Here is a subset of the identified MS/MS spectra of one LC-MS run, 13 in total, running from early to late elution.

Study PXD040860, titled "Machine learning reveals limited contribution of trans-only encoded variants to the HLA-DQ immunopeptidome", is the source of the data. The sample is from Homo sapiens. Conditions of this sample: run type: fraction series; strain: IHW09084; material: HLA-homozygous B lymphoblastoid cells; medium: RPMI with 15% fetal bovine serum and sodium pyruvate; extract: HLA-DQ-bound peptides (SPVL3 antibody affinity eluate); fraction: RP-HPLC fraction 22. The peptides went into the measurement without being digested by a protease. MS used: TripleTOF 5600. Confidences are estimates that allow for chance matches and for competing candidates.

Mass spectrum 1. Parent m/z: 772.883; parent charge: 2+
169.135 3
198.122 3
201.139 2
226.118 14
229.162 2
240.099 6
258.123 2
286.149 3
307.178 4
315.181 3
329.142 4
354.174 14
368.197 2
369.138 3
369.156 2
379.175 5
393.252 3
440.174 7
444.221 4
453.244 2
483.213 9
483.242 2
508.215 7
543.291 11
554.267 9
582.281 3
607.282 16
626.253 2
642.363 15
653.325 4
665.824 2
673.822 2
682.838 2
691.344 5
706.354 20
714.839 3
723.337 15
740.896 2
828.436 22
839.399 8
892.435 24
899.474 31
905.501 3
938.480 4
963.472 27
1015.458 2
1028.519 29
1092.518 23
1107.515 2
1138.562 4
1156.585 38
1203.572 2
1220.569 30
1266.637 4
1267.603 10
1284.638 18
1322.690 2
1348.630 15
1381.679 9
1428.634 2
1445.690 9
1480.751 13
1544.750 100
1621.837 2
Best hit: VPQQEAWVVERM(ox)G 0.99
Modified residues: oxidation on M12; Molecular formula: C67H105N19O21S
Marked peaks:
169.135 3 a2
198.122 3 ?
201.139 2 ?
226.118 14 ?
229.162 2 ?
240.099 6 ?
258.123 2 ?
286.149 3 ?
307.178 4 b3-H2O
315.181 3 ?
329.142 4 internal QEA
354.174 14 internal PQQ
368.197 2 ?
369.138 3 ?
369.156 2 ?
379.175 5 y3
393.252 3 ?
440.174 7 ?
444.221 4 y4-CH4SO
453.244 2 b4
483.213 9 ?
483.242 2 ?
508.215 7 y4
543.291 11 y5-CH4SO
554.267 9 ?
582.281 3 b5
607.282 16 y5
626.253 2 ?
642.363 15 ?
653.325 4 b6
665.824 2 y11-H2O++
673.822 2 ?
682.838 2 ?
691.344 5 y12-CH4SO++
706.354 20 y6
714.839 3 y12-NH3++
723.337 15 y12++
740.896 2 ?
828.436 22 y7-CH4SO
839.399 8 b7
892.435 24 y7
899.474 31 y8-CH4SO
905.501 3 ?
938.480 4 b8
963.472 27 y8
1015.458 2 ?
1028.519 29 y9-CH4SO
1092.518 23 y9
1107.515 2 ?
1138.562 4 ?
1156.585 38 ?
1203.572 2 ?
1220.569 30 y10
1266.637 4 ?
1267.603 10 ?
1284.638 18 y11-CH4SO
1322.690 2 b11
1348.630 15 y11
1381.679 9 y12-CH4SO
1428.634 2 y12-NH3
1445.690 9 y12
1480.751 13 ?
1544.750 100 p
1621.837 2 ?

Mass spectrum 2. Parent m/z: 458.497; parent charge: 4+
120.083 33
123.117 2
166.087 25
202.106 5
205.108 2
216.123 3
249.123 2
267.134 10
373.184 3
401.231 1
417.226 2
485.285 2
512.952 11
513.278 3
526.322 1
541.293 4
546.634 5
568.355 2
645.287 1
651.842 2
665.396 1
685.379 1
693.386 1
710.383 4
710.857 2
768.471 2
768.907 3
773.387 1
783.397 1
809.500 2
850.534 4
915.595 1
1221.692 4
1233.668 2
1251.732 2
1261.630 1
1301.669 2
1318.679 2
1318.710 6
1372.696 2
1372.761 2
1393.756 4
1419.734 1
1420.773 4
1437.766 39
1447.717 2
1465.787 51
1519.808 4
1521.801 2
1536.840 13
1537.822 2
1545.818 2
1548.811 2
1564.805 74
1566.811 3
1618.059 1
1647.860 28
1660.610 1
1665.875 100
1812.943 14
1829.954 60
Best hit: TDRQSGKKRGFGFVTF 0.90
Modified residues: none; Molecular formula: C82H127N25O23
Marked peaks:
120.083 33 F immonium
123.117 2 ?
166.087 25 y1
202.106 5 ?
205.108 2 ?
216.123 3 ?
249.123 2 y2-H2O
267.134 10 y2
373.184 3 b3
401.231 1 ?
417.226 2 ?
485.285 2 ?
512.952 11 ?
513.278 3 y4
526.322 1 ?
541.293 4 ?
546.634 5 ?
568.355 2 ?
645.287 1 b6
651.842 2 ?
665.396 1 ?
685.379 1 ?
693.386 1 ?
710.383 4 ?
710.857 2 ?
768.471 2 ?
768.907 3 ?
773.387 1 b7
783.397 1 ?
809.500 2 ?
850.534 4 ?
915.595 1 ?
1221.692 4 ?
1233.668 2 ?
1251.732 2 ?
1261.630 1 ?
1301.669 2 b12-NH3
1318.679 2 ?
1318.710 6 b12
1372.696 2 ?
1372.761 2 ?
1393.756 4 ?
1419.734 1 ?
1420.773 4 ?
1437.766 39 a13
1447.717 2 ?
1465.787 51 b13
1519.808 4 ?
1521.801 2 ?
1536.840 13 a14
1537.822 2 ?
1545.818 2 ?
1548.811 2 ?
1564.805 74 b14
1566.811 3 ?
1618.059 1 ?
1647.860 28 b15-H2O
1660.610 1 ?
1665.875 100 b15
1812.943 14 ?
1829.954 60 ?

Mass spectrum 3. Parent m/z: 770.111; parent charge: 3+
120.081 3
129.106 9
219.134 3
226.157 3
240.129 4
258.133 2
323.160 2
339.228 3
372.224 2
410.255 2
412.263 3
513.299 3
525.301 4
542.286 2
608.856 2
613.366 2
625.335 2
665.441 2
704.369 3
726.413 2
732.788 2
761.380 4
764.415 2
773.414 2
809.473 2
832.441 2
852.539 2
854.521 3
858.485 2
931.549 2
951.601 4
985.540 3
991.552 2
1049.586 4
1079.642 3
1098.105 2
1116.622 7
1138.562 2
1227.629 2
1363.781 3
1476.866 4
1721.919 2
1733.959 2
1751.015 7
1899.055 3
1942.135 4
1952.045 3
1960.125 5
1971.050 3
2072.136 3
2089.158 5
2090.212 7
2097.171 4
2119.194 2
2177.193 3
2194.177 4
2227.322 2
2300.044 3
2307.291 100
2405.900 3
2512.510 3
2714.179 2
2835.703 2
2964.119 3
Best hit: LPKADKKAVIQHFQEKVESL 0.99
Modified residues: none; Molecular formula: C105H174N28O30
Marked peaks:
120.081 3 F immonium
129.106 9 ?
219.134 3 y2
226.157 3 ?
240.129 4 ?
258.133 2 ?
323.160 2 ?
339.228 3 ?
372.224 2 internal DKK
410.255 2 ?
412.263 3 ?
513.299 3 ?
525.301 4 b5
542.286 2 ?
608.856 2 ?
613.366 2 ?
625.335 2 ?
665.441 2 ?
704.369 3 y6
726.413 2 ?
732.788 2 ?
761.380 4 ?
764.415 2 y13++
773.414 2 ?
809.473 2 ?
832.441 2 y7
852.539 2 b8
854.521 3 ?
858.485 2 b15-H2O++
931.549 2 b16++
951.601 4 b9
985.540 3 y17++
991.552 2 ?
1049.586 4 y18++
1079.642 3 ?
1098.105 2 y19++
1116.622 7 ?
1138.562 2 ?
1227.629 2 ?
1363.781 3 ?
1476.866 4 b13
1721.919 2 ?
1733.959 2 b15
1751.015 7 ?
1899.055 3 y16
1942.135 4 ?
1952.045 3 y17-H2O
1960.125 5 ?
1971.050 3 ?
2072.136 3 b18-H2O
2089.158 5 ?
2090.212 7 b18
2097.171 4 ?
2119.194 2 ?
2177.193 3 b19
2194.177 4 ?
2227.322 2 ?
2300.044 3 ?
2307.291 100 ?
2405.900 3 ?
2512.510 3 ?
2714.179 2 ?
2835.703 2 ?
2964.119 3 ?

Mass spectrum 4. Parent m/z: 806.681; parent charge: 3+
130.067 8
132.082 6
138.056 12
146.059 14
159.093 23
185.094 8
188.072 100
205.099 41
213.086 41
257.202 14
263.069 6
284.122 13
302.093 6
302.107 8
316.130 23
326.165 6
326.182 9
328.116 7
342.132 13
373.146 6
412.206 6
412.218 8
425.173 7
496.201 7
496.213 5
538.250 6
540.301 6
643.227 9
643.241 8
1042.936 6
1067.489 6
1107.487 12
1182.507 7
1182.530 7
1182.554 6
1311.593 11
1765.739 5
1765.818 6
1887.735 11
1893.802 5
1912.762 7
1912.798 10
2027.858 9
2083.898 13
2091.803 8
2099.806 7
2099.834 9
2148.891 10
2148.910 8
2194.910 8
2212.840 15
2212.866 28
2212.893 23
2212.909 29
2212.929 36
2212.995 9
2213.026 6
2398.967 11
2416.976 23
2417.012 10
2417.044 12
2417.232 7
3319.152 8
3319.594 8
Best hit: IPDPDAKKPEDWDEEM(ox)DGEW 0.90
Modified residues: oxidation on M16; Molecular formula: C105H148N24O40S
Marked peaks:
130.067 8 ?
132.082 6 ?
138.056 12 ?
146.059 14 ?
159.093 23 W immonium
185.094 8 ?
188.072 100 ?
205.099 41 y1
213.086 41 ?
257.202 14 ?
263.069 6 ?
284.122 13 ?
302.093 6 ?
302.107 8 ?
316.130 23 y2-H2O
326.165 6 b3
326.182 9 ?
328.116 7 ?
342.132 13 ?
373.146 6 y3-H2O
412.206 6 ?
412.218 8 ?
425.173 7 ?
496.201 7 ?
496.213 5 ?
538.250 6 b5
540.301 6 ?
643.227 9 ?
643.241 8 ?
1042.936 6 b18++
1067.489 6 ?
1107.487 12 ?
1182.507 7 ?
1182.530 7 ?
1182.554 6 ?
1311.593 11 ?
1765.739 5 ?
1765.818 6 b15
1887.735 11 ?
1893.802 5 ?
1912.762 7 ?
1912.798 10 b16
2027.858 9 b17
2083.898 13 ?
2091.803 8 ?
2099.806 7 ?
2099.834 9 ?
2148.891 10 ?
2148.910 8 ?
2194.910 8 ?
2212.840 15 ?
2212.866 28 ?
2212.893 23 ?
2212.909 29 ?
2212.929 36 ?
2212.995 9 ?
2213.026 6 ?
2398.967 11 ?
2416.976 23 ?
2417.012 10 ?
2417.044 12 ?
2417.232 7 ?
3319.152 8 ?
3319.594 8 ?

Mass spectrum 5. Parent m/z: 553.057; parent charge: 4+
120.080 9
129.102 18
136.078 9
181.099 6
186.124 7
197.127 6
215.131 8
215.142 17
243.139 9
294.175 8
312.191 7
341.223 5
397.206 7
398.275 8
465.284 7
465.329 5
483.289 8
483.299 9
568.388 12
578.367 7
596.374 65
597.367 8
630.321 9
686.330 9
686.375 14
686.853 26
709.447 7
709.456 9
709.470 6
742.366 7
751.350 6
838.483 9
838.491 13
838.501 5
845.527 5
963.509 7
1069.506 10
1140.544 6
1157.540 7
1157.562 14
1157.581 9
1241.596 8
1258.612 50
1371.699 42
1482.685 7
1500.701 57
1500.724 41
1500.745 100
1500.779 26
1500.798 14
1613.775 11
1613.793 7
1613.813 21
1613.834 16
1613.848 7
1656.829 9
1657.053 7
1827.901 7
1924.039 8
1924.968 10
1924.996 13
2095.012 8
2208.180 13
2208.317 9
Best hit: VGKPTIIEITAYNRRTFET 0.90
Modified residues: none; Molecular formula: C99H161N27O30
Marked peaks:
120.080 9 F immonium
129.102 18 a2
136.078 9 Y immonium
181.099 6 ?
186.124 7 internal GK
197.127 6 ?
215.131 8 ?
215.142 17 ?
243.139 9 ?
294.175 8 ?
312.191 7 internal PTI
341.223 5 ?
397.206 7 ?
398.275 8 ?
465.284 7 b5-H2O
465.329 5 ?
483.289 8 b5
483.299 9 ?
568.388 12 ?
578.367 7 b6-H2O
596.374 65 b6
597.367 8 ?
630.321 9 ?
686.330 9 ?
686.375 14 ?
686.853 26 ?
709.447 7 ?
709.456 9 b7
709.470 6 ?
742.366 7 y12-NH3++
751.350 6 ?
838.483 9 ?
838.491 13 ?
838.501 5 b8
845.527 5 ?
963.509 7 ?
1069.506 10 y8-NH3
1140.544 6 y9-NH3
1157.540 7 ?
1157.562 14 y9
1157.581 9 ?
1241.596 8 y10-NH3
1258.612 50 y10
1371.699 42 y11
1482.685 7 ?
1500.701 57 ?
1500.724 41 ?
1500.745 100 y12
1500.779 26 ?
1500.798 14 ?
1613.775 11 ?
1613.793 7 ?
1613.813 21 ?
1613.834 16 y13
1613.848 7 ?
1656.829 9 ?
1657.053 7 ?
1827.901 7 ?
1924.039 8 ?
1924.968 10 ?
1924.996 13 y16
2095.012 8 ?
2208.180 13 ?
2208.317 9 ?

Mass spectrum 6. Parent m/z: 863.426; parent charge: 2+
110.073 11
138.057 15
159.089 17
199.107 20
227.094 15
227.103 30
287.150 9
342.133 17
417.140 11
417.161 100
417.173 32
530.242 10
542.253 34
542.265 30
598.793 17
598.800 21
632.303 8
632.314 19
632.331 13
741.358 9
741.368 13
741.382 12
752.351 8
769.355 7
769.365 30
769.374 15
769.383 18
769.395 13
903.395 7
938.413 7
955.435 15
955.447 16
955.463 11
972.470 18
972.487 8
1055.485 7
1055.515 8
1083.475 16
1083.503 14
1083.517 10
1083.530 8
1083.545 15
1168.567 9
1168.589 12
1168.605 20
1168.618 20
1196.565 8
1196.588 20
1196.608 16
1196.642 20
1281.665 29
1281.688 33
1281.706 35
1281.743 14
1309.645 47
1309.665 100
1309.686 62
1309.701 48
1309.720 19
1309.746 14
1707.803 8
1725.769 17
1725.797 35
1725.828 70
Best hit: FREAQHWQLLPEDG 0.90
Modified residues: none; Molecular formula: C78H112N22O23
Marked peaks:
110.073 11 H immonium
138.057 15 ?
159.089 17 W immonium
199.107 20 ?
227.094 15 ?
227.103 30 ?
287.150 9 b2-NH3
342.133 17 ?
417.140 11 ?
417.161 100 y4
417.173 32 ?
530.242 10 y5
542.253 34 ?
542.265 30 b8++
598.793 17 ?
598.800 21 b9++
632.303 8 ?
632.314 19 b5
632.331 13 ?
741.358 9 ?
741.368 13 ?
741.382 12 a6
752.351 8 b6-NH3
769.355 7 ?
769.365 30 ?
769.374 15 b6
769.383 18 ?
769.395 13 ?
903.395 7 ?
938.413 7 b7-NH3
955.435 15 ?
955.447 16 b7
955.463 11 ?
972.470 18 ?
972.487 8 ?
1055.485 7 ?
1055.515 8 a8
1083.475 16 ?
1083.503 14 ?
1083.517 10 b8
1083.530 8 ?
1083.545 15 ?
1168.567 9 ?
1168.589 12 ?
1168.605 20 a9
1168.618 20 ?
1196.565 8 ?
1196.588 20 b9
1196.608 16 ?
1196.642 20 ?
1281.665 29 ?
1281.688 33 a10
1281.706 35 ?
1281.743 14 ?
1309.645 47 ?
1309.665 100 ?
1309.686 62 b10
1309.701 48 ?
1309.720 19 ?
1309.746 14 ?
1707.803 8 ?
1725.769 17 ?
1725.797 35 ?
1725.828 70 p

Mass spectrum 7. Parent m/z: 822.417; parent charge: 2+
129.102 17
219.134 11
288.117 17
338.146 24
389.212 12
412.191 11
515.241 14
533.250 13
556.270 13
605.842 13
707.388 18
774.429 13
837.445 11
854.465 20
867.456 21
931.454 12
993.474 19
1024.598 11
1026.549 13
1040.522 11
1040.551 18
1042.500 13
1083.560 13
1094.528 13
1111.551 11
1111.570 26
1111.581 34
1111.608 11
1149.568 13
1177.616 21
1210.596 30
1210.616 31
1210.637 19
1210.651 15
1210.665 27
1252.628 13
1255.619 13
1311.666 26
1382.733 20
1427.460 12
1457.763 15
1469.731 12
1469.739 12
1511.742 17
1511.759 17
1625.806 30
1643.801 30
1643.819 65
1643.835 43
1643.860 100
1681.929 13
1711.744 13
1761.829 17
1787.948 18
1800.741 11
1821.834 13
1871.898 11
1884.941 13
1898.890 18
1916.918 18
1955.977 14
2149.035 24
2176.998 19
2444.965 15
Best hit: AEHKLQFWAVTAEN 0.99
Modified residues: none; Molecular formula: C75H110N20O22
Marked peaks:
129.102 17 ?
219.134 11 ?
288.117 17 ?
338.146 24 b3
389.212 12 ?
412.191 11 ?
515.241 14 y5-H2O
533.250 13 y5
556.270 13 ?
605.842 13 ?
707.388 18 b6
774.429 13 ?
837.445 11 ?
854.465 20 b7
867.456 21 ?
931.454 12 ?
993.474 19 ?
1024.598 11 ?
1026.549 13 ?
1040.522 11 b8
1040.551 18 ?
1042.500 13 ?
1083.560 13 ?
1094.528 13 b9-NH3
1111.551 11 ?
1111.570 26 b9
1111.581 34 ?
1111.608 11 ?
1149.568 13 ?
1177.616 21 ?
1210.596 30 ?
1210.616 31 ?
1210.637 19 b10
1210.651 15 ?
1210.665 27 ?
1252.628 13 ?
1255.619 13 ?
1311.666 26 b11
1382.733 20 b12
1427.460 12 ?
1457.763 15 ?
1469.731 12 ?
1469.739 12 ?
1511.742 17 ?
1511.759 17 b13
1625.806 30 ?
1643.801 30 ?
1643.819 65 p
1643.835 43 ?
1643.860 100 ?
1681.929 13 ?
1711.744 13 ?
1761.829 17 ?
1787.948 18 ?
1800.741 11 ?
1821.834 13 ?
1871.898 11 ?
1884.941 13 ?
1898.890 18 ?
1916.918 18 ?
1955.977 14 ?
2149.035 24 ?
2176.998 19 ?
2444.965 15 ?

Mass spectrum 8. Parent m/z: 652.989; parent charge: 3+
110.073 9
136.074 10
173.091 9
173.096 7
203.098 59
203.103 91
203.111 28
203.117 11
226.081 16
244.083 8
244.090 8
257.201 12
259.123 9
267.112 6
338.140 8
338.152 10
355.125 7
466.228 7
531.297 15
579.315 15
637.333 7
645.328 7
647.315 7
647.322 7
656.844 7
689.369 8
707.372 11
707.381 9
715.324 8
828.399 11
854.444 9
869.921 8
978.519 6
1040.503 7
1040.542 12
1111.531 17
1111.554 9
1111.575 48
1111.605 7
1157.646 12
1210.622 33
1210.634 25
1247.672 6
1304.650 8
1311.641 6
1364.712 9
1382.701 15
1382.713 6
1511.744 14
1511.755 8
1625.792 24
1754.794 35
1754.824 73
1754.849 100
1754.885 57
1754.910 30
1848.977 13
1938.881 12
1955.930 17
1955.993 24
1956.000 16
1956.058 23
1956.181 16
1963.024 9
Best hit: AEHKLQFWAVTAENEPS 0.99
Modified residues: none; Molecular formula: C88H129N23O28
Marked peaks:
110.073 9 H immonium
136.074 10 ?
173.091 9 a2
173.096 7 ?
203.098 59 ?
203.103 91 y2
203.111 28 ?
203.117 11 ?
226.081 16 ?
244.083 8 ?
244.090 8 ?
257.201 12 ?
259.123 9 ?
267.112 6 ?
338.140 8 b3
338.152 10 ?
355.125 7 ?
466.228 7 ?
531.297 15 ?
579.315 15 b5
637.333 7 ?
645.328 7 ?
647.315 7 p-NH3+++
647.322 7 ?
656.844 7 ?
689.369 8 b6-H2O
707.372 11 ?
707.381 9 b6
715.324 8 ?
828.399 11 ?
854.444 9 b7
869.921 8 y15-H2O++
978.519 6 ?
1040.503 7 ?
1040.542 12 b8
1111.531 17 ?
1111.554 9 ?
1111.575 48 b9
1111.605 7 ?
1157.646 12 ?
1210.622 33 ?
1210.634 25 b10
1247.672 6 ?
1304.650 8 ?
1311.641 6 ?
1364.712 9 b12-H2O
1382.701 15 ?
1382.713 6 b12
1511.744 14 ?
1511.755 8 b13
1625.792 24 b14
1754.794 35 ?
1754.824 73 ?
1754.849 100 b15
1754.885 57 ?
1754.910 30 ?
1848.977 13 ?
1938.881 12 ?
1955.930 17 ?
1955.993 24 ?
1956.000 16 ?
1956.058 23 ?
1956.181 16 ?
1963.024 9 ?

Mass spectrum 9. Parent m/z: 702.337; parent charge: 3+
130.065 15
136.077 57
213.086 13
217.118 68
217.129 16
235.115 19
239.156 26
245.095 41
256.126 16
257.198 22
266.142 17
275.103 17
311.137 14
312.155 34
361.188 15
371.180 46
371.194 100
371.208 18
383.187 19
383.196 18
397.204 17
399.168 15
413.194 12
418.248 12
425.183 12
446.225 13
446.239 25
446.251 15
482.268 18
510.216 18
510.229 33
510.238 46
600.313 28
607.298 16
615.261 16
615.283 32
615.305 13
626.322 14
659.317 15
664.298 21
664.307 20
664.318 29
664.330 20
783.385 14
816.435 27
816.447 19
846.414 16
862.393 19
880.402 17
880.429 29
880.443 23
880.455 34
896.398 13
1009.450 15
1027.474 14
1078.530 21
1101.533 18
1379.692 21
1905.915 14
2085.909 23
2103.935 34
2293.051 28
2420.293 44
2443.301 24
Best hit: ETVAVNSYYPTPPAPM(ox)PGPT 0.90
Modified residues: oxidation on M16; Molecular formula: C95H141N21O31S
Marked peaks:
130.065 15 ?
136.077 57 Y immonium
213.086 13 b2-H2O
217.118 68 y2
217.129 16 ?
235.115 19 ?
239.156 26 ?
245.095 41 ?
256.126 16 y3-H2O
257.198 22 ?
266.142 17 ?
275.103 17 ?
311.137 14 ?
312.155 34 b3-H2O
361.188 15 ?
371.180 46 ?
371.194 100 y4
371.208 18 ?
383.187 19 ?
383.196 18 b4-H2O
397.204 17 ?
399.168 15 internal PM(ox)PG
413.194 12 ?
418.248 12 ?
425.183 12 ?
446.225 13 ?
446.239 25 ?
446.251 15 ?
482.268 18 b5-H2O
510.216 18 ?
510.229 33 ?
510.238 46 internal PPAPM(ox)
600.313 28 ?
607.298 16 ?
615.261 16 ?
615.283 32 y6
615.305 13 ?
626.322 14 ?
659.317 15 ?
664.298 21 ?
664.307 20 ?
664.318 29 ?
664.330 20 ?
783.385 14 y8
816.435 27 ?
816.447 19 ?
846.414 16 b8-H2O
862.393 19 ?
880.402 17 ?
880.429 29 y9
880.443 23 ?
880.455 34 ?
896.398 13 ?
1009.450 15 ?
1027.474 14 b9
1078.530 21 y11
1101.533 18 ?
1379.692 21 ?
1905.915 14 ?
2085.909 23 ?
2103.935 34 ?
2293.051 28 ?
2420.293 44 ?
2443.301 24 ?

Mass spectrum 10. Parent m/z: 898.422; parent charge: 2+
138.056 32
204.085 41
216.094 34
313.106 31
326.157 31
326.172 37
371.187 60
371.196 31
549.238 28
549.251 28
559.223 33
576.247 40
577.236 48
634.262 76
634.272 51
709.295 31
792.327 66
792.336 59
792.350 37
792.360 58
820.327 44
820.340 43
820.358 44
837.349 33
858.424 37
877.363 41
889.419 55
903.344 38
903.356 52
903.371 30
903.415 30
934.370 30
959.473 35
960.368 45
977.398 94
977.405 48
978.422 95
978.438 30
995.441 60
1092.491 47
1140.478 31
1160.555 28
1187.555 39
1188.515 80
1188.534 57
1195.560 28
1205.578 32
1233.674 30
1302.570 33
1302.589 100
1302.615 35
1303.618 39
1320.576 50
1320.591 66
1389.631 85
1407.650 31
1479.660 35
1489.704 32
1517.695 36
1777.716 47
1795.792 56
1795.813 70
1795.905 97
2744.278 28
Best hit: QGPSSHGWTGPLDSQEL 0.90
Modified residues: none; Molecular formula: C77H114N22O28
Marked peaks:
138.056 32 ?
204.085 41 ?
216.094 34 ?
313.106 31 ?
326.157 31 ?
326.172 37 internal PLD
371.187 60 ?
371.196 31 y3-H2O
549.238 28 ?
549.251 28 ?
559.223 33 ?
576.247 40 b6-H2O
577.236 48 b6-NH3
634.262 76 b7-NH3
634.272 51 ?
709.295 31 ?
792.327 66 ?
792.336 59 ?
792.350 37 ?
792.360 58 ?
820.327 44 ?
820.340 43 b8-NH3
820.358 44 ?
837.349 33 ?
858.424 37 y8
877.363 41 ?
889.419 55 p-H2O++
903.344 38 ?
903.356 52 ?
903.371 30 ?
903.415 30 ?
934.370 30 ?
959.473 35 y9
960.368 45 ?
977.398 94 ?
977.405 48 ?
978.422 95 b10-NH3
978.438 30 ?
995.441 60 b10
1092.491 47 b11
1140.478 31 ?
1160.555 28 ?
1187.555 39 b12-H2O
1188.515 80 ?
1188.534 57 b12-NH3
1195.560 28 ?
1205.578 32 b12
1233.674 30 ?
1302.570 33 ?
1302.589 100 b13-H2O
1302.615 35 ?
1303.618 39 ?
1320.576 50 ?
1320.591 66 b13
1389.631 85 b14-H2O
1407.650 31 b14
1479.660 35 ?
1489.704 32 ?
1517.695 36 b15-H2O
1777.716 47 ?
1795.792 56 ?
1795.813 70 ?
1795.905 97 ?
2744.278 28 ?

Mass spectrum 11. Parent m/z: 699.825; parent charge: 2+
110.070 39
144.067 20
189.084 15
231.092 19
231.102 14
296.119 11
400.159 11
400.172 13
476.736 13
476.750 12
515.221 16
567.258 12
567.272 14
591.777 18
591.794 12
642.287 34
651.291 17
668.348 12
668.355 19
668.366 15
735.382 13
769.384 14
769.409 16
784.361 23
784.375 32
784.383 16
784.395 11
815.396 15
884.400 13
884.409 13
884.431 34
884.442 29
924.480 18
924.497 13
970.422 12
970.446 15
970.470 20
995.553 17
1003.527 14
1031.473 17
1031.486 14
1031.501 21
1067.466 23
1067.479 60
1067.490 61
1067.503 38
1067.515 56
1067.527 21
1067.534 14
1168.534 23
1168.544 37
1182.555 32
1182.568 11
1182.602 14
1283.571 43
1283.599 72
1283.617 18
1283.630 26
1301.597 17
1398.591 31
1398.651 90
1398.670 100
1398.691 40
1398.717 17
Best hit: DTPWLRDFHDP 0.99
Modified residues: none; Molecular formula: C64H87N17O19
Marked peaks:
110.070 39 H immonium
144.067 20 ?
189.084 15 a2
231.092 19 ?
231.102 14 y2
296.119 11 b3-H2O
400.159 11 internal DFH
400.172 13 ?
476.736 13 ?
476.750 12 ?
515.221 16 y4
567.258 12 ?
567.272 14 ?
591.777 18 ?
591.794 12 y9++
642.287 34 b10++
651.291 17 ?
668.348 12 ?
668.355 19 internal PWLRD
668.366 15 ?
735.382 13 ?
769.384 14 ?
769.409 16 b6
784.361 23 ?
784.375 32 ?
784.383 16 ?
784.395 11 ?
815.396 15 ?
884.400 13 ?
884.409 13 ?
884.431 34 b7
884.442 29 ?
924.480 18 ?
924.497 13 ?
970.422 12 ?
970.446 15 ?
970.470 20 ?
995.553 17 ?
1003.527 14 ?
1031.473 17 ?
1031.486 14 ?
1031.501 21 b8
1067.466 23 ?
1067.479 60 ?
1067.490 61 ?
1067.503 38 y8-H2O
1067.515 56 ?
1067.527 21 ?
1067.534 14 ?
1168.534 23 ?
1168.544 37 b9
1182.555 32 ?
1182.568 11 y9
1182.602 14 ?
1283.571 43 b10
1283.599 72 ?
1283.617 18 y10
1283.630 26 ?
1301.597 17 ?
1398.591 31 ?
1398.651 90 p
1398.670 100 ?
1398.691 40 ?
1398.717 17 ?

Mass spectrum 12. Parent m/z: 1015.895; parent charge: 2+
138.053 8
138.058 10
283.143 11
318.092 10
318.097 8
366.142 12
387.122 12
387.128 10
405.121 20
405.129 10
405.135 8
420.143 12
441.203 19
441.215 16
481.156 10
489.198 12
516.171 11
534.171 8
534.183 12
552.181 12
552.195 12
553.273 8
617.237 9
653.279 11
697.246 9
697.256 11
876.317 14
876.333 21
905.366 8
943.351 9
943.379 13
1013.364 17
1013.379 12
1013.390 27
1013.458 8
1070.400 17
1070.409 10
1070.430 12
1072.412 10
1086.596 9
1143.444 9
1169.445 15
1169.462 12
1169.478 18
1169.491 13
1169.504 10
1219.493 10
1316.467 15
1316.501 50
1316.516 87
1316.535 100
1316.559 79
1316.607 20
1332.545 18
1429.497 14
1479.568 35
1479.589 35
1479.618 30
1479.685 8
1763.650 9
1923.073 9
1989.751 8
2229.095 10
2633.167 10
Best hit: SDDSFYPFEDEEEHGVE 0.99
Modified residues: none; Molecular formula: C88H115N19O37
Marked peaks:
138.053 8 ?
138.058 10 ?
283.143 11 ?
318.092 10 b3
318.097 8 internal DDS
366.142 12 ?
387.122 12 b4-H2O
387.128 10 ?
405.121 20 ?
405.129 10 b4
405.135 8 ?
420.143 12 ?
441.203 19 ?
441.215 16 y4
481.156 10 ?
489.198 12 internal PFED
516.171 11 ?
534.171 8 ?
534.183 12 b5-H2O
552.181 12 ?
552.195 12 b5
553.273 8 ?
617.237 9 ?
653.279 11 ?
697.246 9 b6-H2O
697.256 11 ?
876.317 14 ?
876.333 21 ?
905.366 8 ?
943.351 9 y8
943.379 13 ?
1013.364 17 ?
1013.379 12 ?
1013.390 27 ?
1013.458 8 ?
1070.400 17 ?
1070.409 10 b9-H2O
1070.430 12 ?
1072.412 10 y9
1086.596 9 ?
1143.444 9 ?
1169.445 15 ?
1169.462 12 ?
1169.478 18 ?
1169.491 13 ?
1169.504 10 ?
1219.493 10 y10
1316.467 15 ?
1316.501 50 ?
1316.516 87 ?
1316.535 100 y11
1316.559 79 ?
1316.607 20 ?
1332.545 18 ?
1429.497 14 ?
1479.568 35 ?
1479.589 35 y12
1479.618 30 ?
1479.685 8 ?
1763.650 9 ?
1923.073 9 ?
1989.751 8 ?
2229.095 10 ?
2633.167 10 ?

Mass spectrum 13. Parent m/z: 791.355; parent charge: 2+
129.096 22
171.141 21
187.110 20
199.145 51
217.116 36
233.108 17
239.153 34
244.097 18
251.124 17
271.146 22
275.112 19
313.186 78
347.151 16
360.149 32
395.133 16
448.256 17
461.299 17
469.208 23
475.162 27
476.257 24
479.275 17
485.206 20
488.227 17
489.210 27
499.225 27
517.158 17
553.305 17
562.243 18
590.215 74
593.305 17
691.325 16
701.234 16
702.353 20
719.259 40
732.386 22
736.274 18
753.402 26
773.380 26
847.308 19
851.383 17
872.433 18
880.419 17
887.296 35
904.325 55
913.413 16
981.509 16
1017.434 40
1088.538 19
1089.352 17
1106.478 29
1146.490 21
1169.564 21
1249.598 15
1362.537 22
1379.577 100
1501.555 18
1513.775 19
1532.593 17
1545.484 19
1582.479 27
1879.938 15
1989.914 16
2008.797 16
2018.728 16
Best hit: VVNYPFDDDEQGLA 0.90
Modified residues: none; Molecular formula: C70H100N16O26
Marked peaks:
129.096 22 ?
171.141 21 ?
187.110 20 ?
199.145 51 b2
217.116 36 ?
233.108 17 ?
239.153 34 ?
244.097 18 ?
251.124 17 ?
271.146 22 ?
275.112 19 ?
313.186 78 b3
347.151 16 ?
360.149 32 ?
395.133 16 ?
448.256 17 a4
461.299 17 ?
469.208 23 ?
475.162 27 ?
476.257 24 b4
479.275 17 ?
485.206 20 ?
488.227 17 ?
489.210 27 ?
499.225 27 ?
517.158 17 ?
553.305 17 ?
562.243 18 ?
590.215 74 internal PFDDD
593.305 17 ?
691.325 16 ?
701.234 16 ?
702.353 20 b6-H2O
719.259 40 internal PFDDDE
732.386 22 ?
736.274 18 ?
753.402 26 ?
773.380 26 ?
847.308 19 ?
851.383 17 ?
872.433 18 ?
880.419 17 ?
887.296 35 ?
904.325 55 ?
913.413 16 ?
981.509 16 ?
1017.434 40 ?
1088.538 19 ?
1089.352 17 ?
1106.478 29 y10
1146.490 21 ?
1169.564 21 ?
1249.598 15 ?
1362.537 22 b12-NH3
1379.577 100 b12
1501.555 18 ?
1513.775 19 ?
1532.593 17 ?
1545.484 19 ?
1582.479 27 ?
1879.938 15 ?
1989.914 16 ?
2008.797 16 ?
2018.728 16 ?